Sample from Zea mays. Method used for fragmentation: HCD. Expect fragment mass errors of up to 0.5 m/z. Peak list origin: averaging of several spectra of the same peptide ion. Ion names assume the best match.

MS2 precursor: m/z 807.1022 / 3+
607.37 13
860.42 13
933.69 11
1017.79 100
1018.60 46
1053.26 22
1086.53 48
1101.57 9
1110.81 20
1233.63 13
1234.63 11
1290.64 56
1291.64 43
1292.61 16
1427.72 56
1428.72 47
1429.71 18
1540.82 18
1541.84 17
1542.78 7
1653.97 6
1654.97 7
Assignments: 860.42 -> y6, 1086.53 -> y8 +PE, 1233.63 -> y9 +F, 1290.64 -> y10 +G, 1427.72 -> y11 +H, 1540.82 -> y12 +I, 1653.97 -> y13 +L, 933.69 -> y15 2+ +VL, 1017.79 -> y17 2+ +PA, 1053.26 -> y18 2+ +A, 1110.81 -> y19 2+ +D, 1101.57 -> y19-H2O 2+, 1654.97 -> b17-H2O, 1234.63 -> y9 M+1, 1291.64 -> y10 M+1, 1428.72 -> y11 M+1
Likeliest peptide: GAADAPAVLLIHGFPELWLSWR
Conf.: almost certain, 99%
Other contenders: none
Mods: none
Formula: C116H171N29O28
Bonds covered: 11 of 21
Order taken from the database: G1-A3, P6-A7, V8-L9, P15-E16, L17-R22